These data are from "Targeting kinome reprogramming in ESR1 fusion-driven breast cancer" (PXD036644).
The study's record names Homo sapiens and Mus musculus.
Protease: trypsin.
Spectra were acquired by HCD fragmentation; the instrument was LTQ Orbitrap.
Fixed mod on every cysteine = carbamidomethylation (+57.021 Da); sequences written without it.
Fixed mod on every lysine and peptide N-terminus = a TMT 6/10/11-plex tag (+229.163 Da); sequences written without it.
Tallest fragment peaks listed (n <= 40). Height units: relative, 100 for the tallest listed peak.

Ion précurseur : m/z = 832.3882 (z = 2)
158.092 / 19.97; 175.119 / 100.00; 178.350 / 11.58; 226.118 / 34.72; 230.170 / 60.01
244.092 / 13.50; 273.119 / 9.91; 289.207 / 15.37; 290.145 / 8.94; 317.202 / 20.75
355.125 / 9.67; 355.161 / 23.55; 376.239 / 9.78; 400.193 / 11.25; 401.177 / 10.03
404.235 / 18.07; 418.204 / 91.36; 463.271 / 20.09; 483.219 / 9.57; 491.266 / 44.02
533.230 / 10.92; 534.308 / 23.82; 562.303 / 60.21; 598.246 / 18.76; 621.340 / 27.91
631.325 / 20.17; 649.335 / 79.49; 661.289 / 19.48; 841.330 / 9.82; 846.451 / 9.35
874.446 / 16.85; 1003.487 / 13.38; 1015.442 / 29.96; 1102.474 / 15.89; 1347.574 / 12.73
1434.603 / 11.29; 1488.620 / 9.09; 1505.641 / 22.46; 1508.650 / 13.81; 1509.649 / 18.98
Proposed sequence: SSSASPQEQDQDR
Estimated confidence: almost certain, 99%
Other possibilities: none found
Modified residues: only the fixed ones
Theoretical neutral mass: 1662.7648 Da
Precursor mass error: -1.8 ppm
Matched intensity: 89%
Bond coverage: 11 of 12
Protein: DNA-directed RNA polymerase, mitochondrial (POLRMT, O00411)
Organism: Homo sapiens
Observed mass: 1662.762 Da
Order taken from the database: P6-Q7
Fragment matches: 175.119 y1, 290.145 y2, 418.204 y3, 533.230 y4, 661.289 y5, 1015.442 y8, 1102.474 y9, 1347.574 y12, 317.202 b1, 404.235 b2, 491.266 b3, 562.303 b4, 649.335 b5, 874.446 b7, 1003.487 b8, 158.092 y1-NH3, 273.119 y2-NH3, 400.193 y3-H2O, 401.177 y3-NH3, 631.325 b5-H2O, 289.207 a1, 376.239 a2, 463.271 a3, 534.308 a4, 621.340 a5, 846.451 a7, 226.118 PQ internal, 244.092 QD internal, 355.161 PQE internal, 483.219 PQEQ internal, 598.246 PQEQD internal, 230.170 cleaved tag